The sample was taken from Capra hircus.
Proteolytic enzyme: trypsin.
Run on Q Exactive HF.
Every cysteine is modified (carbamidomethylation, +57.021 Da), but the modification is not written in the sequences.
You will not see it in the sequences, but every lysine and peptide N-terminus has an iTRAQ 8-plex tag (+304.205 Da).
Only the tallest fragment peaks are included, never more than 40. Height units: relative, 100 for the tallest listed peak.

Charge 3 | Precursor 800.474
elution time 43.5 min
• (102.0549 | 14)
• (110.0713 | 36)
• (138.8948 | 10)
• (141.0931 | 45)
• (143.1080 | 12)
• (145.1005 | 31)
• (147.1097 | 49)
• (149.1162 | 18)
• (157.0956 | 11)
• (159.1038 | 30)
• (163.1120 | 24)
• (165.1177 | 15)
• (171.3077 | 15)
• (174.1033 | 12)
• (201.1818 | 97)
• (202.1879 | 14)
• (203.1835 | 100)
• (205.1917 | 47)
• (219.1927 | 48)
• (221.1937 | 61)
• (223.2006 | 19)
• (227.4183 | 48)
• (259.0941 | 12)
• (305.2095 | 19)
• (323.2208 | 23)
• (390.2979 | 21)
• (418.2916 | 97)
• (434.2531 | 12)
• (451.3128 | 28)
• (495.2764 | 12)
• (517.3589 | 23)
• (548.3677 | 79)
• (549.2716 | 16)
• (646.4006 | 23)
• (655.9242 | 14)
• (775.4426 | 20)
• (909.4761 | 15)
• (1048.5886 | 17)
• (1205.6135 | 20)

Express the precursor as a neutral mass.
With 1.00728 as the proton mass, (m/z − 1.00728) × 3 = 2398.400 Da.

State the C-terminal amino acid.
Lysine (K).

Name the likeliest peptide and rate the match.
#1 LVEEVTDDKTLPK, 99%

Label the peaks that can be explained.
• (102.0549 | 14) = immonium E
• (110.0713 | 36) = ?
• (138.8948 | 10) = ?
• (141.0931 | 45) = ?
• (143.1080 | 12) = ?
• (145.1005 | 31) = ?
• (147.1097 | 49) = ?
• (149.1162 | 18) = ?
• (157.0956 | 11) = ?
• (159.1038 | 30) = ?
• (163.1120 | 24) = ?
• (165.1177 | 15) = ?
• (171.3077 | 15) = ?
• (174.1033 | 12) = ?
• (201.1818 | 97) = ?
• (202.1879 | 14) = ?
• (203.1835 | 100) = ?
• (205.1917 | 47) = ?
• (219.1927 | 48) = ?
• (221.1937 | 61) = ?
• (223.2006 | 19) = ?
• (227.4183 | 48) = ?
• (259.0941 | 12) = ?
• (305.2095 | 19) = intact tag
• (323.2208 | 23) = ?
• (390.2979 | 21) = a1
• (418.2916 | 97) = b1
• (434.2531 | 12) = ?
• (451.3128 | 28) = y1
• (495.2764 | 12) = ?
• (517.3589 | 23) = b2
• (548.3677 | 79) = y2
• (549.2716 | 16) = ?
• (646.4006 | 23) = b3
• (655.9242 | 14) = ?
• (775.4426 | 20) = b4
• (909.4761 | 15) = ?
• (1048.5886 | 17) = ?
• (1205.6135 | 20) = b8

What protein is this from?
Guanosine-3',5'-bis(diphosphate) 3'-pyrophosphohydrolase MESH1 (HDDC3, A0A452ESY0), residues 85 to 97.

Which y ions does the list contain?
y1 and y2.

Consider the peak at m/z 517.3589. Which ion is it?
The identity of the m/z 517.3589 peak is b2: the first 2 residues (LV), charge 1+.